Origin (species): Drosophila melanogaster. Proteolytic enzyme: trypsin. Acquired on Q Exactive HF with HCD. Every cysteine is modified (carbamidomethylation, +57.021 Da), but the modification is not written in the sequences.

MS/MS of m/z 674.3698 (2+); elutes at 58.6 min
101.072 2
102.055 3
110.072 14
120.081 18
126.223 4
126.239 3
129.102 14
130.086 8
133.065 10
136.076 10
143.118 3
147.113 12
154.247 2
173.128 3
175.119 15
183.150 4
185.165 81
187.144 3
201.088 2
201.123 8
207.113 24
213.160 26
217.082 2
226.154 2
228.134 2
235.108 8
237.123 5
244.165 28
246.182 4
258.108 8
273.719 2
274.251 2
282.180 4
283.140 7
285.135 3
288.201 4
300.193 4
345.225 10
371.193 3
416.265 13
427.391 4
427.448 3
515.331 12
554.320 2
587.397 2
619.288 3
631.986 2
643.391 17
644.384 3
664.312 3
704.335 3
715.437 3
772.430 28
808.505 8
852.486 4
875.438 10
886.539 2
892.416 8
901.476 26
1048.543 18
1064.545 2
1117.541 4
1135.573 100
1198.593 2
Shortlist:
* VISFEEQVAGIR | very strong
Calculated mass: 1346.7194 Da; Mass error: +4.2 ppm; Explained intensity: 67%; Bonds covered: 10 of 11; Protein match: COP9 signalosome complex subunit 4 (CSN4, Q9V345); Position in protein: 103-114; Precursor neutral mass: 1346.725 Da; Stretches of unproven order: V1-I2
Peak labels:
1135.573: y10
185.165: a2
772.430: y7
901.476: y8
213.160: b2
207.113: internal-SF-CO
120.081: imm. F
1048.543: y9
643.391: y6
175.119: y1
416.265: y4
515.331: y5
345.225: y3
258.108: internal-EQ
235.108: internal-SF
201.123: internal-IS
282.180: b3-H2O
300.193: b3
288.201: y2
173.128: internal-IS-CO
102.055: imm. E
101.072: imm. Q
228.134: internal-QV